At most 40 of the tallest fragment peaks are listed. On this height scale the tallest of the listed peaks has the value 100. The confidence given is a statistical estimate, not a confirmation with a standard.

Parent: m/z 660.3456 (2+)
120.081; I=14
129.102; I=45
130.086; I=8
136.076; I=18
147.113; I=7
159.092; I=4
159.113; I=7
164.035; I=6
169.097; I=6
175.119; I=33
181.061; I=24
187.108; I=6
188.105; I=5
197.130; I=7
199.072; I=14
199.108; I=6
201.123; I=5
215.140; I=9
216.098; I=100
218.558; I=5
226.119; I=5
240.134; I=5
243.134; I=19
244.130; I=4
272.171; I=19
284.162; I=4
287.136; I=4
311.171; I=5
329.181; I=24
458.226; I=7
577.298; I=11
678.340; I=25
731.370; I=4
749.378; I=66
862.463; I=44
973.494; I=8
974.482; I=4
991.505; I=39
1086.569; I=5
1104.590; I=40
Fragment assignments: {"216.10": "b2", "749.38": "y7", "862.46": "y8", "1104.59": "y10", "991.51": "y9", "175.12": "y1", "678.34": "y6", "329.18": "b3", "243.13": "LE internal", "199.07": "b2-NH3", "577.30": "y5", "215.14": "LE-CO internal", "973.49": "y9-H2O", "458.23": "b4", "159.11": "SV-CO internal", "187.11": "SV internal", "169.10": "SV-H2O internal", "311.17": "b3-H2O", "188.11": "a2", "1086.57": "y10-H2O", "974.48": "y9-NH3", "731.37": "y7-H2O", "287.14": "y2-NH3"}
Leading candidate: SQLEIATSSVER
Match probability: 0.99
Formula: C54H94N16O22 | Calculated monoisotopic mass: 1318.6729 Da | Intensity explained: 73% | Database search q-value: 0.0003 | Neutral mass: 1318.677 Da | Order not shown by the fragments: S1-Q2, S8-E11

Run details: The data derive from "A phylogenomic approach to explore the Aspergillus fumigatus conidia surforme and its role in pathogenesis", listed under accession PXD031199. The sample: material: conidial surface peptides (trypsin shaving); medium: potato dextrose agar. Proteolytic enzyme: trypsin. The mass spectrometer was Q Exactive HF.